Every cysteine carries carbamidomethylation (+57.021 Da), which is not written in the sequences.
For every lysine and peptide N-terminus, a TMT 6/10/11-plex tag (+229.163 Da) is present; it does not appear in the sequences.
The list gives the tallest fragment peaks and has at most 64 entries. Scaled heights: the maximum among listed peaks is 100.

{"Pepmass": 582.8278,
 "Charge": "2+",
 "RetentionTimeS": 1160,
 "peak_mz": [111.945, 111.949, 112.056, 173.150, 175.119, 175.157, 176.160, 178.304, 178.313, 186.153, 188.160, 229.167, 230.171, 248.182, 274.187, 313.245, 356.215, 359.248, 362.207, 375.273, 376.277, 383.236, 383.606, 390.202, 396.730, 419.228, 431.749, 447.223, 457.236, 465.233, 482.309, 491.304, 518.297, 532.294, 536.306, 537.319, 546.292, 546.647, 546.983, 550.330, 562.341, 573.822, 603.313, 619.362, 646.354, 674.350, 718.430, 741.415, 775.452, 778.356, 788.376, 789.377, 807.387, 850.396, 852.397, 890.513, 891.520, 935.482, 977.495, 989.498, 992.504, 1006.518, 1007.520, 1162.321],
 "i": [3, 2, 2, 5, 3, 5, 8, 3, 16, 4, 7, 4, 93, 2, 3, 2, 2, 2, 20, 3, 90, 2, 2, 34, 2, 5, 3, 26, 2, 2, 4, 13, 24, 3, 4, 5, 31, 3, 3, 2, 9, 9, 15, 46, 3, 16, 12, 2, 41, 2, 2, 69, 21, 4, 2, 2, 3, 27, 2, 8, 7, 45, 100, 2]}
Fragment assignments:
mz,ion
230.171,tag ion
359.248,y(1)-NH3
362.207,a(1)
376.277,y(1)
390.202,b(1)
419.228,a(2)
447.223,b(2)
491.304,y(2)
518.297,a(3)
546.292,b(3)
562.341,y(3)
573.822,precursor-H2O^2
603.313,b(4)
619.362,y(4)
646.354,a(5)
674.350,b(5)
718.430,y(5)
775.452,y(6)
789.377,b(6)
ID: CGVGADK, firm, 99%
PTMs: only the fixed ones; Chemical formula: C43[13C]8H87N11[15N]2O15S; Share of listed intensity explained: 62%; Cleavages seen: 6 of 6; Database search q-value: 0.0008; Neutral mass: 1163.641 Da; Cleavage: one end was not made by the enzyme

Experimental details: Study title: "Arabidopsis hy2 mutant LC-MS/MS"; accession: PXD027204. The sample was obtained from Arabidopsis thaliana. Recorded for this sample: strain: Col-4; material: seedlings; genotype: wild type; medium: half-strength Murashige and Skoog, 1% sucrose, agar; fraction: 5. Enzyme: trypsin. Instrument used: Orbitrap Fusion Lumos. Fragmentation used: HCD.